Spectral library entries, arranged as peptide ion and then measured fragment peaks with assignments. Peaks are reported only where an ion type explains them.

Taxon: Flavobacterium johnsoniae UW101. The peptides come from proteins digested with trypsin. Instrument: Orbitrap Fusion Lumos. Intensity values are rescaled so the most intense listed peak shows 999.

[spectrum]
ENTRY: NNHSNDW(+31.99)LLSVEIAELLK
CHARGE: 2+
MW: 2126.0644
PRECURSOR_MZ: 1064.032
mz         I          Annotation
900.318    999        b7
348.139    772        b3-H2O
260.196    746        y2
573.358    709        y5
1013.401   683        b8
314.170    679        int. EIA
366.150    606        b3
682.250    549        b6
502.320    526        y4
1126.486   525        b9
1001.580   480        y9
665.224    450        b6-NH3
1227.746   450        y11
373.278    439        y3
349.123    431        b3-NH3
883.296    413        b7-NH3
1114.664   403        y10
443.211    343        int. EIAE
815.480    343        y7
201.085    329        int. AE
1109.460   329        b9-NH3
1294.563   320        b11-H2O
686.439    317        y6
1441.619   302        b12
316.147    287        int. SVE
227.174    283        int. LL
996.381    279        b8-NH3
454.165    269        int. HSND
647.791    254        b11-H2O(2+)
187.107    250        int. SV
1424.607   248        b12-NH3
1195.511   244        b10-H2O
243.132    242        int. EI
199.179    238        int. LL-CO
598.255    236        b10-H2O(2+)
Probability correct: 90%